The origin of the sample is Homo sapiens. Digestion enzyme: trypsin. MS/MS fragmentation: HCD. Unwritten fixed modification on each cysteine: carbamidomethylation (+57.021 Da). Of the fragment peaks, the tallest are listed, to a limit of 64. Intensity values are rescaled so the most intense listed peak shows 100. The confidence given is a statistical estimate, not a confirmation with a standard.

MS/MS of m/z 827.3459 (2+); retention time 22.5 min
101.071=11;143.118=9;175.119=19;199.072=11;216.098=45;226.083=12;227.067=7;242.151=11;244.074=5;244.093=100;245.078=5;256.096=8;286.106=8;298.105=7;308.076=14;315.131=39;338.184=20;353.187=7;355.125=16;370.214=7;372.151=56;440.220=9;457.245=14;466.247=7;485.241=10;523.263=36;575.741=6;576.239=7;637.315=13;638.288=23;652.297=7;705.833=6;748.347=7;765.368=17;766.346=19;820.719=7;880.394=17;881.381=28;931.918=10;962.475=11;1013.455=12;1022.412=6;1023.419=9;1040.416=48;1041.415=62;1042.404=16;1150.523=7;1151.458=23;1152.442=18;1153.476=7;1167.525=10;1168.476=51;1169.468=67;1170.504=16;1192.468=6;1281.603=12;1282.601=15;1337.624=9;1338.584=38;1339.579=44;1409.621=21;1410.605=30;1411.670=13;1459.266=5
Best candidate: NEAGLQCDQN(+0.98)GQYR (highly likely, 85%); alternatively NEAGLQ(+0.98)CDQNGQYR (less likely, 10%)
Modifications: deamidation on N10
Chemical formula: C65H100N22O27S
Mass error: -4.6 ppm
Matched intensity: 60%
Source protein: Thyroglobulin (TG, P01266)
Position in protein: 1517-1530
Protein's organism: Homo sapiens
Observed mass: 1652.677 Da
Residues the ladder does not order: N1-E2
Fragment annotation for the first candidate: 244.09: b2; 1169.47: y9; 1041.42: y8; 372.15: b4; 216.10: a2; 1339.58: y11; 315.13: b3; 523.26: y4; 1410.61: y12; 881.38: y7; 638.29: y5; 1151.46: y9-H2O; 338.18: y2; 766.35: y6; 175.12: y1; 1152.44: y9-NH3; 355.13: b4-NH3; 457.25: a5; 226.08: b2-H2O; 242.15: int(LQ); 101.07: immonium Q; 485.24: b5; 227.07: b2-NH3; 466.25: y3; 298.11: b3-NH3; 576.24: y9-H2O²⁺